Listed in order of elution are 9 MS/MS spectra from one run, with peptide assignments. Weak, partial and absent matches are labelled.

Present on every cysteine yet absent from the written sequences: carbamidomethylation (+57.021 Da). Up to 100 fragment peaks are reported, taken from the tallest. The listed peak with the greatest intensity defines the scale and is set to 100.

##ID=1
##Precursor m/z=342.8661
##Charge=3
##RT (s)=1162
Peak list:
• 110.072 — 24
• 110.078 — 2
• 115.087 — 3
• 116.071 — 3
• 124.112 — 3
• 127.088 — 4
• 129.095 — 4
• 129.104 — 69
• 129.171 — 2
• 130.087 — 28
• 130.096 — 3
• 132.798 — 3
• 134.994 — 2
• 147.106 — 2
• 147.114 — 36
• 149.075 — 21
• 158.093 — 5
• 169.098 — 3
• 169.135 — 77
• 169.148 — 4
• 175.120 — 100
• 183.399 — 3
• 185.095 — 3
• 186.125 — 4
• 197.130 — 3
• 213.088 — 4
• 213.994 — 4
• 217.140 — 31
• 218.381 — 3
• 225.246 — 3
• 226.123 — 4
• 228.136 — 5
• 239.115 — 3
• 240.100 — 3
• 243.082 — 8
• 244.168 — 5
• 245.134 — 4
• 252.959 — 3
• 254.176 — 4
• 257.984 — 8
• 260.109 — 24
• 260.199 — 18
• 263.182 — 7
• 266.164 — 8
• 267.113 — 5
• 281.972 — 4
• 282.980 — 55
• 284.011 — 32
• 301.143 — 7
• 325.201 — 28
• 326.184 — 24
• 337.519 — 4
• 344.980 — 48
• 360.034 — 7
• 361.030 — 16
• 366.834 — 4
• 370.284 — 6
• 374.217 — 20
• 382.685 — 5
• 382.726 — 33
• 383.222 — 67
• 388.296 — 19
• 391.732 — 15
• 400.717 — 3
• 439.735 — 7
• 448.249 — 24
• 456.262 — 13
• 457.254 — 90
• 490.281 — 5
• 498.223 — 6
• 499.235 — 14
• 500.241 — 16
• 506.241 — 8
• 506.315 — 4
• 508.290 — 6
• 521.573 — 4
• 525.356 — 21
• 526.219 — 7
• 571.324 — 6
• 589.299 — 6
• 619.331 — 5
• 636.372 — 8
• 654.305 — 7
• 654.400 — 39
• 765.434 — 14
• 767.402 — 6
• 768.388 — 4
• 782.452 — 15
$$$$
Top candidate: LMQEHKLK, almost certain
Precursor error: +7.1 ppm
Source protein: Zinc phosphodiesterase ELAC protein 2 (ELAC2, Q9BQ52)
Organism: Homo sapiens
Stretches of unproven order: none
Fragment ions: 457.254 y7 2+, 129.104 y1-H2O, 383.222 y6-NH3 2+, 654.400 y5, 147.114 y1, 382.726 y6-H2O 2+, 217.140 a2, 130.087 y1-NH3, 448.249 y7-H2O 2+, 110.072 imm(H), 525.356 y4, 388.296 y3, 260.199 y2, 782.452 y6, 391.732 y6 2+, 765.434 y6-NH3, 263.182 y4 2+, 508.290 internal-EHKL, 370.284 y3-H2O, 245.134 b2

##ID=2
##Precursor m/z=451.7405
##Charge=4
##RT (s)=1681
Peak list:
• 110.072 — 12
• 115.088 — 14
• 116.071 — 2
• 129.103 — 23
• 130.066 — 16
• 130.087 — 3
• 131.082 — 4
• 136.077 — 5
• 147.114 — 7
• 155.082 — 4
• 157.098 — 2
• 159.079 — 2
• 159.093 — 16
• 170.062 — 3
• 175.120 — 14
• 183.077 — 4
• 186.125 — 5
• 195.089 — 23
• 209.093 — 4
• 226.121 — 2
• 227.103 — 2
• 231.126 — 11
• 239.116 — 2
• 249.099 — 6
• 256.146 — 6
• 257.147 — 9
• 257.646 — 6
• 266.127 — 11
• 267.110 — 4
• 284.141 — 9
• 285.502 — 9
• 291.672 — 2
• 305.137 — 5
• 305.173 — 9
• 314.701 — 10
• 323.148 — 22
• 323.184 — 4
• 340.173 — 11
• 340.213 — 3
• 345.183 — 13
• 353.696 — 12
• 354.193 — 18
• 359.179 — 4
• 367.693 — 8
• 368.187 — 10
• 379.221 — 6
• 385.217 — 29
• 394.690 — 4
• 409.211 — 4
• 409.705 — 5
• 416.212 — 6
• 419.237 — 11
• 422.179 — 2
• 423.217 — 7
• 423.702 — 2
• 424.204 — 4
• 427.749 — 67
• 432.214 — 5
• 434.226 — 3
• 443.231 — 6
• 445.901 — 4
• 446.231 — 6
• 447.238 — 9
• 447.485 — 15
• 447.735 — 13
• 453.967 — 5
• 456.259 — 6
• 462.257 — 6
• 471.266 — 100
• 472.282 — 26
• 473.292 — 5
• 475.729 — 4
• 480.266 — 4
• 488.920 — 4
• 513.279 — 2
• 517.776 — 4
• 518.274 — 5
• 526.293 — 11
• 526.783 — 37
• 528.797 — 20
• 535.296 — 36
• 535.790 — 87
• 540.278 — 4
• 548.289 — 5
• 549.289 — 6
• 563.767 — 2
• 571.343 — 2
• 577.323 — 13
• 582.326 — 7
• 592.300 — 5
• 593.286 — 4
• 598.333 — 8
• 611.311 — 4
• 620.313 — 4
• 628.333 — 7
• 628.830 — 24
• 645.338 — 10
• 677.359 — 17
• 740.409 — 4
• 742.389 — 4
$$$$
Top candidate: GKHQPWQ[Deamidated]SPERPLSR, highly likely; or GKHQ[Deamidated]PWQSPERPLSR, less likely
Precursor error: +8.5 ppm
Source protein: Zinc phosphodiesterase ELAC protein 2 (ELAC2, Q9BQ52)
Organism: Homo sapiens
Stretches of unproven order: G1-K2, R11-S14
Fragment ions (first sequence): 471.266 y8 2+, 535.790 y9 2+, 427.749 y7 2+, 526.783 y9-H2O 2+, 628.830 y10 2+, 677.359 y11 2+, 159.093 imm(W), 447.485 parent-NH3 4+, 175.120 y1, 447.735 parent-NH3 4+ M+1, 110.072 imm(H), 419.237 y7-NH3 2+, 266.127 internal-HQ, 314.701 y5 2+, 447.238 parent-H2O 4+, 305.173 b3-H2O, 285.502 y7 3+, 284.141 internal-PW, 367.693 b6 2+, 423.217 b7-H2O 2+, 462.257 y8-H2O 2+, 256.146 internal-PW-CO, 379.221 y6 2+, 548.289 b5, 432.214 b7 2+, 186.125 b2, 540.278 y13 3+, 620.313 y10-NH3 2+, 323.184 b3, 740.409 y6-NH3, 475.729 b8 2+, 209.093 internal-PE-H2O, 359.179 b6-NH3 2+, 227.103 internal-PE, 423.702 b7-NH3 2+, 226.121 b4 2+

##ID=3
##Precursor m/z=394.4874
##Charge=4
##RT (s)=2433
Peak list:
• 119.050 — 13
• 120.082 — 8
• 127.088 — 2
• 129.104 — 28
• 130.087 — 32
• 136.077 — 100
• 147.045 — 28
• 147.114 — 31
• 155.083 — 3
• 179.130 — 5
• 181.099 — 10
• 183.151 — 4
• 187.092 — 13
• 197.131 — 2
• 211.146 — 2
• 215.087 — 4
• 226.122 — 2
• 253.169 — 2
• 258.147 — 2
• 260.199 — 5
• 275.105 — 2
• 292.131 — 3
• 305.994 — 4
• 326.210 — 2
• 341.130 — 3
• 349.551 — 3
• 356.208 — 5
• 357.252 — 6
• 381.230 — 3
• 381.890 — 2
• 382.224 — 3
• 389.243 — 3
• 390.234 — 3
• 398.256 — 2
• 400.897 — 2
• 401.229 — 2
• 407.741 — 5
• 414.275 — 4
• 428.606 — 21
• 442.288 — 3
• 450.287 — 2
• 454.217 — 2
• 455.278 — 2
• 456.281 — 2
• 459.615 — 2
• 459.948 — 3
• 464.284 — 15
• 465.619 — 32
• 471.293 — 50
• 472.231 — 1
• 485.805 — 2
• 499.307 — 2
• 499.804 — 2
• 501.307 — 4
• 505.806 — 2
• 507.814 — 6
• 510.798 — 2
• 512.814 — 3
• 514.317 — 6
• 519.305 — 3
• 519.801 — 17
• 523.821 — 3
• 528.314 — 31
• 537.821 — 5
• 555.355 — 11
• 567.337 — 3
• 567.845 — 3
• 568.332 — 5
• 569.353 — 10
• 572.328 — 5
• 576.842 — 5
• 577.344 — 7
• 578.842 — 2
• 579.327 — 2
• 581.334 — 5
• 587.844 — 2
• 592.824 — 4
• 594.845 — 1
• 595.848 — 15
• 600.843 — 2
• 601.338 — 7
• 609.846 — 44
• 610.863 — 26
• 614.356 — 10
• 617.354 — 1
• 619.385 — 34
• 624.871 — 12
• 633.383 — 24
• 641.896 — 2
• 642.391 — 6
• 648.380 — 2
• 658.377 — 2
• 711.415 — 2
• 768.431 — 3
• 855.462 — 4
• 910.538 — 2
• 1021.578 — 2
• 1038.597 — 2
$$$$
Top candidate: YGAEVKLRRLLEK, highly likely
Precursor error: -6.3 ppm
Source protein: Transient receptor potential cation channel subfamily M member 1 (TRPM1, Q7Z4N2)
Organism: Homo sapiens
Stretches of unproven order: Y1-A3, E4-L10, L11-E12
Fragment ions: 136.077 imm(Y), 130.087 y1-NH3, 528.314 b9-H2O 2+, 147.114 y1, 129.104 y1-H2O, 292.131 b3, 389.243 y3, 390.234 parent-NH3 4+, 641.896 b11-NH3 2+, 258.147 y2-H2O

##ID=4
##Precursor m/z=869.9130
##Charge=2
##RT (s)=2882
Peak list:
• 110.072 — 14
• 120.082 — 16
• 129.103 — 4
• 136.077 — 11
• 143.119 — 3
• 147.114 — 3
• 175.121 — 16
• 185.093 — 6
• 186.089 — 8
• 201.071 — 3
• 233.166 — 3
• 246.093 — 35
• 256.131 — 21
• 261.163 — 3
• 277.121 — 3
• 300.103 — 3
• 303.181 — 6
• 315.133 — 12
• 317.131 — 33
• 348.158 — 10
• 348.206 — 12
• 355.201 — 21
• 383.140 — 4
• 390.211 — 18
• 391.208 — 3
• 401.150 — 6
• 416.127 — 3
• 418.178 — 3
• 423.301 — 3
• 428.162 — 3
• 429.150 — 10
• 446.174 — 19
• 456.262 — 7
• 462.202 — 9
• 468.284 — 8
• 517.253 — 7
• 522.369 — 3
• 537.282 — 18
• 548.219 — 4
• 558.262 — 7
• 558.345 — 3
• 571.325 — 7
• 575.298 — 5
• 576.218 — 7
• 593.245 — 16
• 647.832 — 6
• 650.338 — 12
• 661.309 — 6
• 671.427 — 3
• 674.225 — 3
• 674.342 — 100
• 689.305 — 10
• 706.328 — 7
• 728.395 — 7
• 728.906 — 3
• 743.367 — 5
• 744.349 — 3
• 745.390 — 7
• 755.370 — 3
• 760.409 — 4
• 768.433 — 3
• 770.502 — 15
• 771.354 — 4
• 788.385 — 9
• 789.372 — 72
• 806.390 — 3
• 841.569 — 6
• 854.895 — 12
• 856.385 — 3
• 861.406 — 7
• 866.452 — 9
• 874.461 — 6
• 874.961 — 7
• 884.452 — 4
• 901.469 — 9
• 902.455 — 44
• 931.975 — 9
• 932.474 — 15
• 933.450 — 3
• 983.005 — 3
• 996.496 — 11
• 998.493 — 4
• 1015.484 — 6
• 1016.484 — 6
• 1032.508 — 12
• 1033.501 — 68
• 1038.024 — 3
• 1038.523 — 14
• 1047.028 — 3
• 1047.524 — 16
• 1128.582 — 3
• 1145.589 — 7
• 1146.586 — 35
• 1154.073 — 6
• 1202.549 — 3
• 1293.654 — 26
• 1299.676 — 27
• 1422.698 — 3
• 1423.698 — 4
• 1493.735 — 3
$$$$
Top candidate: MNAEFIMLN[Deamidated]HFSQR, almost certain
Precursor error: +8.5 ppm
Source protein: Zinc phosphodiesterase ELAC protein 2 (ELAC2, Q9BQ52)
Organism: Homo sapiens
Stretches of unproven order: M1-N2
Fragment ions: 674.342 y5, 789.372 y6, 1033.501 y8, 902.455 y7, 1146.586 y9, 246.093 b2, 317.131 b3, 1293.654 y10, 446.174 b4, 390.211 y3, 537.282 y4, 593.245 b5, 175.121 y1, 120.082 imm(F), 110.072 imm(H), 315.133 internal-NAE, 429.150 b4-NH3, 348.158 internal-AEF, 689.305 b6-NH3, 462.202 internal-NAEF, 186.089 internal-NA, 576.218 b5-NH3, 706.328 b6, 861.406 parent-NH3 2+, 517.253 y8 2+, 303.181 y2, 1016.484 y8-H2O M+1, 1015.484 y8-H2O, 884.452 y7-H2O, 771.354 y6-H2O, 1423.698 y11 M+1, 1202.549 b10, 418.178 a4, 1493.735 y12, 1128.582 y9-H2O, 1422.698 y11, 233.166 internal-FI-CO, 277.121 internal-EF, 428.162 b4-H2O, 261.163 internal-FI, 300.103 b3-NH3

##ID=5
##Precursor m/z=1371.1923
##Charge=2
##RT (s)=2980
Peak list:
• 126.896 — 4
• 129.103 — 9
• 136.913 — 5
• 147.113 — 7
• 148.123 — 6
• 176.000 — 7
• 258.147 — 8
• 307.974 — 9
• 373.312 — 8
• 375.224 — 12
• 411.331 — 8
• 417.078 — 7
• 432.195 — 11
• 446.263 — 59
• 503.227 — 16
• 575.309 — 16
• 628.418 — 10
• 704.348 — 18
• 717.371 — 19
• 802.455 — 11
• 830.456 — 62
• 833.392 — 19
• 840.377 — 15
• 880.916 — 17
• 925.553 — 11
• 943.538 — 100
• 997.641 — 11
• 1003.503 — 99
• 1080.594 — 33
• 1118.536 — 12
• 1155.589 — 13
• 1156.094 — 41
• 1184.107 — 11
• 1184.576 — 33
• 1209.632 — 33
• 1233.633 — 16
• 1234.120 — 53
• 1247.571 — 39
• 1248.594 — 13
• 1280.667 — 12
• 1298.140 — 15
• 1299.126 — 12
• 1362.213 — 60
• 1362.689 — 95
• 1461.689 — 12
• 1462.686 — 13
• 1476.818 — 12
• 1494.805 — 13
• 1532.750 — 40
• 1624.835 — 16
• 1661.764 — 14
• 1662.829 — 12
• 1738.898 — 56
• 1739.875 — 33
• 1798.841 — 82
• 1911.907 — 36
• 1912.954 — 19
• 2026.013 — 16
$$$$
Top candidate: MGKDATLLIHEATLEDGLEEEAVEK, almost certain
Precursor error: +8.2 ppm
Source protein: Zinc phosphodiesterase ELAC protein 2 (ELAC2, Q9BQ52)
Organism: Homo sapiens
Stretches of unproven order: M1-D4, T6-L7, T13-L14, G17-L18, V23-E24
Fragment ions: 943.538 b9, 1003.503 y9, 1362.689 parent-NH3 2+, 1798.841 y16, 830.456 b8, 446.263 y4, 1738.898 b16, 1532.750 y14, 1247.571 y11, 1911.907 y17, 1080.594 b10, 1209.632 b11, 833.392 y7, 717.371 b7, 704.348 y6, 503.227 b5, 575.309 y5, 1298.140 b24 2+, 1661.764 y15, 1462.686 y13 M+1, 1155.589 y21 2+, 1494.805 b14, 375.224 y3, 1280.667 b12, 1118.536 y10, 1461.689 y13, 802.455 a8, 432.195 b4, 129.103 y1-H2O, 258.147 y2-H2O, 147.113 y1

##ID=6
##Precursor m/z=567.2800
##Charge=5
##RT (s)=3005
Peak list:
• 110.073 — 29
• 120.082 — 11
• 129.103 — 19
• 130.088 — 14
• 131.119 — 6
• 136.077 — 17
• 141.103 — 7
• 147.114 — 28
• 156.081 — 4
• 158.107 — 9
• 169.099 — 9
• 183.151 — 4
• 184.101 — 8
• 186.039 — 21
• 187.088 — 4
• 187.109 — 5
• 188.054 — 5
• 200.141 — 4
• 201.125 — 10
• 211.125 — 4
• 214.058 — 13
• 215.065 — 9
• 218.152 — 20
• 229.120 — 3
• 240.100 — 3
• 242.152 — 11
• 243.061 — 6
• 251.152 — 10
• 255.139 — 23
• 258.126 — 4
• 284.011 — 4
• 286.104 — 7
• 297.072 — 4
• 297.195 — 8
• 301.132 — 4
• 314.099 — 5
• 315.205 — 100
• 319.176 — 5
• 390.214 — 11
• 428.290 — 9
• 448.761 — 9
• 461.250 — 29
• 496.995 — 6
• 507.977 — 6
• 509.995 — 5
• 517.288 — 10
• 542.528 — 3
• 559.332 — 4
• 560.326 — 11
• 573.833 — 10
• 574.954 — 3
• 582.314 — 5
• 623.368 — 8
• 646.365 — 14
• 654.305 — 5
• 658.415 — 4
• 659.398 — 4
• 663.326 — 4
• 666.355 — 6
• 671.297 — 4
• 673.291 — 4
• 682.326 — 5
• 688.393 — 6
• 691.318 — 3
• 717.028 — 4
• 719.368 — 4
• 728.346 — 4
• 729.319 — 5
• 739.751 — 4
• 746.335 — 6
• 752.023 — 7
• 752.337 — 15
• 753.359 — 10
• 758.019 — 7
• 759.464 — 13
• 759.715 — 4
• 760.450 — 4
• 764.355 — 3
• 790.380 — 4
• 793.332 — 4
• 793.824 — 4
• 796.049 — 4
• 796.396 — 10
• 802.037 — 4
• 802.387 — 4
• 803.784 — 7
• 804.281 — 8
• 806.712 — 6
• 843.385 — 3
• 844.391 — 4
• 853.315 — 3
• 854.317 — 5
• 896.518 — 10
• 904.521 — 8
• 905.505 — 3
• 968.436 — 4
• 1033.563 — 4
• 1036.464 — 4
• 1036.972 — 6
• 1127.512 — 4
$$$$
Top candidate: AWLQQYHNQCQEVLHHISMIPAK as its M+1 isotope, less likely; or AWLQQYHN[Deamidated]QCQEVLHHISMIPAK, less likely; or AWLQQ[Deamidated]YHNQCQEVLHHISMIPAK, less likely; or AWLQQYHNQCQ[Deamidated]EVLHHISMIPAK, less likely
Fragment ions (first sequence): 315.205 y3, 110.073 imm(H), 147.114 y1, 218.152 y2, 129.103 y1-H2O, 136.077 imm(Y), 130.088 y1-NH3, 646.365 y6, 201.125 y2-NH3, 573.833 y10 2+, 896.518 y8, 517.288 y9 2+, 448.761 y8 2+, 428.290 y4, 158.107 y3 2+, 623.368 y11 2+, 297.195 y3-H2O, 1036.972 b16 2+, 729.319 b11 2+, 559.332 y5, 258.126 b2, 200.141 y2-H2O, 802.037 b19 3+, 1033.563 y9, 843.385 b13 2+

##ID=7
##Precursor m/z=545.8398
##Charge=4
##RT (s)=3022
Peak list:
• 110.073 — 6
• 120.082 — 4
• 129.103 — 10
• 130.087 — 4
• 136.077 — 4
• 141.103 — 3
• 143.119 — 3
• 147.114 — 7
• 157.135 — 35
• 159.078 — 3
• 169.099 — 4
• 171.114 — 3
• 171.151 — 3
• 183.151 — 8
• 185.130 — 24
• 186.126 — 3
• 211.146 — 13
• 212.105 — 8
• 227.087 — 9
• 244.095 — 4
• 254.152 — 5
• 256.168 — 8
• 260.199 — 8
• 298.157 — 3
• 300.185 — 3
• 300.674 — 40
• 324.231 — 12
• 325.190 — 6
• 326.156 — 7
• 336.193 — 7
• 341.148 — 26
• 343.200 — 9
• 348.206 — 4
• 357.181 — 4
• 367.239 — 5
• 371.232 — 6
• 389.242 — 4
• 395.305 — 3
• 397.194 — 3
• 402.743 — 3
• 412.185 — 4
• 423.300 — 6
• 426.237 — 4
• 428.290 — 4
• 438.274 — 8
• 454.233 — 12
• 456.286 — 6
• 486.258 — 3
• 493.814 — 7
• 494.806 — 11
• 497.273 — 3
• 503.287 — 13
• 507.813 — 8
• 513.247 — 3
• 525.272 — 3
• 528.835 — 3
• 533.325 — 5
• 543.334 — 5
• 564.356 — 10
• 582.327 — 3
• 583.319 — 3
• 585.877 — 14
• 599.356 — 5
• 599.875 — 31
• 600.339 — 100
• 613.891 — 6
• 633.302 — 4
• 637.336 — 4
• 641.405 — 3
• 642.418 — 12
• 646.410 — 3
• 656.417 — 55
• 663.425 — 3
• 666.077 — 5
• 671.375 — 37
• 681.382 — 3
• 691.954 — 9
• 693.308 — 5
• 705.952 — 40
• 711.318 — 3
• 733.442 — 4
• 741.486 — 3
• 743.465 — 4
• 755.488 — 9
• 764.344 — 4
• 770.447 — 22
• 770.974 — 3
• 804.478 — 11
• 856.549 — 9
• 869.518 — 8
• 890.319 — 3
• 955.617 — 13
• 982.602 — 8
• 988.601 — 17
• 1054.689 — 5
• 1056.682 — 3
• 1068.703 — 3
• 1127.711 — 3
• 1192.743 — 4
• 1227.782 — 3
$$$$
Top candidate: ALASLGKPLHPLLVVAPNQ[Deamidated]LK, highly likely; or ALASLGKPLHPLLVVAPN[Deamidated]QLK, less likely
Precursor error: +9.5 ppm
Source protein: Zinc phosphodiesterase ELAC protein 2 (ELAC2, Q9BQ52)
Organism: Homo sapiens
Stretches of unproven order: A1-L2, G6-K7, P8-H10
Fragment ions (first sequence): 600.339 y5, 656.417 b13 2+, 300.674 y5 2+, 705.952 b14 2+, 671.375 y6, 157.135 a2, 599.875 b12 2+, 341.148 internal-PNQ[Deamidated], 185.130 b2, 770.447 y7, 988.601 b10, 211.146 internal-PL, 503.287 y4, 324.231 internal-PLL, 454.233 internal-PNQ[Deamidated]L, 494.806 b10 2+, 129.103 y1-H2O, 343.200 b4, 755.488 b15 2+, 982.602 y9, 183.151 internal-PL-CO, 438.274 b5-H2O, 212.105 internal-PN, 869.518 y8, 260.199 y2, 256.168 b3, 336.193 y6 2+, 147.114 y1, 325.190 b4-H2O, 110.073 imm(H), 371.232 y3-H2O, 423.300 internal-PLLV, 456.286 b5, 543.334 b11 2+, 367.239 internal-VVAP, 666.077 y19 3+, 348.206 internal-PLH, 389.242 y3, 412.185 internal-APNQ[Deamidated], 169.099 internal-AP, 130.087 y1-NH3, 357.181 internal-NQ[Deamidated]L, 244.095 internal-NQ[Deamidated], 428.290 a5, 1192.743 y11, 186.126 internal-GK, 583.319 y5-NH3, 486.258 y4-NH3, 143.119 internal-LG-CO, 641.405 b7, 171.114 internal-LG, 159.078 internal-AS, 141.103 internal-AP-CO

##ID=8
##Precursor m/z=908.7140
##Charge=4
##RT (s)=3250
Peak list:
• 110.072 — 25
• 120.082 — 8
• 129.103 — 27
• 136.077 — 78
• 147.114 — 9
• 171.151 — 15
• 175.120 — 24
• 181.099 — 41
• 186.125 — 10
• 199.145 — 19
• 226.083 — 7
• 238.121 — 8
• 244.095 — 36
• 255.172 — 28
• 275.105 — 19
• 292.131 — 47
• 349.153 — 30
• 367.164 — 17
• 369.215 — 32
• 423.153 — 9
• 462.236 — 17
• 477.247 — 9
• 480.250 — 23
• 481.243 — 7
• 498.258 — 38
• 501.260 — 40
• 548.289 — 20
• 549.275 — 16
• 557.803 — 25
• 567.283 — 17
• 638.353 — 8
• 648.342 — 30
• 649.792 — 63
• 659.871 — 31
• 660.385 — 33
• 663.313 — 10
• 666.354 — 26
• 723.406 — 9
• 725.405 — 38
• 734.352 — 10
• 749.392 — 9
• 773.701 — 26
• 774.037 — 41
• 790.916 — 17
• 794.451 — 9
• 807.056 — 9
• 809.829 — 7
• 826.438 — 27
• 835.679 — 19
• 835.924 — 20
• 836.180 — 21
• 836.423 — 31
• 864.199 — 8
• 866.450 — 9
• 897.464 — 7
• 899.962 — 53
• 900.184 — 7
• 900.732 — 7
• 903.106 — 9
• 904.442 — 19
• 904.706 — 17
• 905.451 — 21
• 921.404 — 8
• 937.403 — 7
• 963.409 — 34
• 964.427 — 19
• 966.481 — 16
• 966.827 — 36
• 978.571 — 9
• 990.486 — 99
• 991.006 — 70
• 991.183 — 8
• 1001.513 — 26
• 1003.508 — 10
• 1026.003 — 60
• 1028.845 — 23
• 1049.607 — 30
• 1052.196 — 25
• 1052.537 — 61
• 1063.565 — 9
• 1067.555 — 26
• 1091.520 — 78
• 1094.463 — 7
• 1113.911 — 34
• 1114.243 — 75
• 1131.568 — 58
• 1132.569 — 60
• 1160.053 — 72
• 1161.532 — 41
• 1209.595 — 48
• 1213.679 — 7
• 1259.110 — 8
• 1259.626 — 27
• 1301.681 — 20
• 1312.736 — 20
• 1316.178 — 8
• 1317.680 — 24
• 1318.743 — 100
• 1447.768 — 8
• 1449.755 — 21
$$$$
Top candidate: YQGKADAPVALVVHMAPASVLVDSRYQQWM[Oxidation]ER, highly likely
Precursor error: +5.3 ppm
Source protein: Zinc phosphodiesterase ELAC protein 2 (ELAC2, Q9BQ52)
Organism: Homo sapiens
Stretches of unproven order: Y1-Q2, P8-A10, P17-E31
Fragment ions: 136.077 imm(Y), 1114.243 y30 3+, 991.006 y16 2+, 1052.537 y28 3+, 292.131 b2, 774.037 y19 3+, 501.260 b10 2+, 725.405 b14 2+, 966.827 y25 3+, 349.153 b3, 1259.626 y21 2+, 826.438 b16 2+, 1001.513 b10, 110.072 imm(H), 557.803 b11 2+, 175.120 y1, 1028.845 y27 3+, 1449.755 y25 2+, 1312.736 b13, 548.289 b5, 275.105 b2-NH3, 790.916 b15 2+, 734.352 b7, 663.313 b6, 807.056 y20 3+, 477.247 b4, 866.450 b17-NH3 2+, 1316.178 y22 2+, 1213.679 b12

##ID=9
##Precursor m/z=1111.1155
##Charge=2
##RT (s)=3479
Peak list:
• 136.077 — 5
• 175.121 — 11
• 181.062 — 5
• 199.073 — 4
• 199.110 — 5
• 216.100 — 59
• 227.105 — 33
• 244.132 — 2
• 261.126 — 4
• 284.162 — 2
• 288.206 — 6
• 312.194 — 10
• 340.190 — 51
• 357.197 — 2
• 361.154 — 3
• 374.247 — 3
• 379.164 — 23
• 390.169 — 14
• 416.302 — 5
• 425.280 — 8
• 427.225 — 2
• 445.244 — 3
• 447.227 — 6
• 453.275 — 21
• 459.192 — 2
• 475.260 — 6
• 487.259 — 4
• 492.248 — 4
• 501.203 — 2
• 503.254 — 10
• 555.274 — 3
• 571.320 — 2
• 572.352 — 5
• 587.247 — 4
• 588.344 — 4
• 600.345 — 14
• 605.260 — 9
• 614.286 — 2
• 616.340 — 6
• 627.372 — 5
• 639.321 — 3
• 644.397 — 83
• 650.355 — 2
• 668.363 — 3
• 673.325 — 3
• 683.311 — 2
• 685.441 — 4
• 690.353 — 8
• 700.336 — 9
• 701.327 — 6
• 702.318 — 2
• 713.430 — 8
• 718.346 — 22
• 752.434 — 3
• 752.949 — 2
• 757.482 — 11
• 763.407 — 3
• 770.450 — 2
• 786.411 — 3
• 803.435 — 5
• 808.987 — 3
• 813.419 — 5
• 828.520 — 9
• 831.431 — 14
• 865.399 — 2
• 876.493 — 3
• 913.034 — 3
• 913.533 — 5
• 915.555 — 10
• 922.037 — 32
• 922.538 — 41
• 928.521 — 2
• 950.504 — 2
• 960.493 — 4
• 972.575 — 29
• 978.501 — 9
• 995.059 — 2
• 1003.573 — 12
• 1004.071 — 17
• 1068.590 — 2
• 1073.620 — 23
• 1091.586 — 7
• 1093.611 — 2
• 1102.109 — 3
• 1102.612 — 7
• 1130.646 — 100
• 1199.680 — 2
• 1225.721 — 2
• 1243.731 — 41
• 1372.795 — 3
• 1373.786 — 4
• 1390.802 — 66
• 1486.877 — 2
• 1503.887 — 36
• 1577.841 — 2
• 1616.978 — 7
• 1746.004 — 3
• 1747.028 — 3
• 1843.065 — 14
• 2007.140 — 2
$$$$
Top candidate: SQYPEIIFLGTGSAIPMKIR, almost certain
Precursor error: +8.5 ppm
Source protein: Zinc phosphodiesterase ELAC protein 2 (ELAC2, Q9BQ52)
Organism: Homo sapiens
Stretches of unproven order: S1-Q2, P16-M17
Fragment ions: 1130.646 y11, 644.397 y5, 1390.802 y13, 216.100 b2, 340.190 internal-PEI, 1243.731 y12, 922.538 y17 2+ M+1, 1503.887 y14, 227.105 internal-PE, 922.037 y17 2+, 972.575 y9, 379.164 b3, 1073.620 y10, 718.346 b6, 453.275 internal-PEII, 1004.071 y18 2+ M+1, 831.431 b7, 1843.065 y17, 390.169 internal-YPE, 600.345 internal-PEIIF, 1003.573 y18 2+, 175.121 y1, 757.482 y6, 915.555 y8, 503.254 internal-YPEI, 978.501 b8, 605.260 b5, 828.520 y7, 700.336 b6-H2O, 713.430 internal-PEIIFL, 690.353 a6, 1102.612 parent-NH3 2+, 1616.978 y15, 1091.586 b9, 701.327 b6-NH3, 288.206 y2, 813.419 b7-H2O, 199.110 internal-PE-CO, 913.533 y17-H2O 2+ M+1, 627.372 y5-NH3, 136.077 imm(Y), 803.435 a7, 416.302 y3, 261.126 internal-YP, 587.247 b5-H2O, 199.073 b2-NH3, 960.493 b8-H2O, 913.034 y17-H2O 2+, 808.987 y15 2+, 1372.795 y13-H2O, 361.154 b3-H2O, 1746.004 y16, 1102.109 parent-H2O 2+, 374.247 internal-IIF, 1225.721 y12-H2O, 1577.841 b15, 357.197 internal-PMK, 950.504 a8, 995.059 y18-NH3 2+, 459.192 b4-NH3

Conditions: This one is from Homo sapiens. Proteins were proteolysed with trypsin. Peptides were fragmented with HCD.